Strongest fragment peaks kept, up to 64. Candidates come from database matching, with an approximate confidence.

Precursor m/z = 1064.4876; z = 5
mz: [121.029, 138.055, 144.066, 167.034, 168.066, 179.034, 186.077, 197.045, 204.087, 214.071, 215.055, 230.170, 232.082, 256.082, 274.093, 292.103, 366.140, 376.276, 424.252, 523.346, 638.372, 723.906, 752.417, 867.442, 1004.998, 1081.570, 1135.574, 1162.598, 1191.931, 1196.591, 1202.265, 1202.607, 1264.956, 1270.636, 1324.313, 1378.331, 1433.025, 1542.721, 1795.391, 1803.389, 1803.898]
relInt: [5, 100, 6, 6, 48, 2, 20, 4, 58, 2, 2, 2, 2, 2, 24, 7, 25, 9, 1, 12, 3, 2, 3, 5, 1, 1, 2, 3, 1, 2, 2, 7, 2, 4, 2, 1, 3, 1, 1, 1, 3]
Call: (tmt)-GHHYLHK(tmt)DEN(HexNAc4Hex5NeuAc1)DTLTSDTIDNDFK(tmt) with an M+2 precursor (0.90)
Chemical formula: C213[13C]12H350N41[15N]3O102; Calculated monoisotopic mass: 5315.3867 Da; Explained intensity: 87%; Backbone bonds with an ion: 8 of 22; Source protein: Hemopexin (hpxa, A0A669C9W7); Residues: 382-404; Stretches of unproven order: G1-H2, H3-D8, E9-D16, T17-I18
Explained peaks:
oxonium HexNAc fragment 138.055
oxonium HexNAc fragment 144.066
oxonium HexNAc-2H2O 168.066
oxonium HexNAc-H2O 186.077
oxonium HexNAc 204.087
tag ion 230.170
oxonium NeuAc-H2O 274.093
oxonium NeuAc 292.103
oxonium HexHexNAc 366.140
y1 376.276
b2 424.252
y2 523.346
y3 638.372
b8^2+ 723.906
y4 752.417
y5 867.442
y7 1081.570
Y1^3+ 1202.607
Y3^3+ 1324.313
Y4^3+ 1378.331

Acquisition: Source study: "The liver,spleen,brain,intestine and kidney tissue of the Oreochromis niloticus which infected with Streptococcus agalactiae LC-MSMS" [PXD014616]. Species: Oreochromis niloticus niloticus. The proteins underwent trypsin digestion. Instrument: Q Exactive (fragmentation by HCD).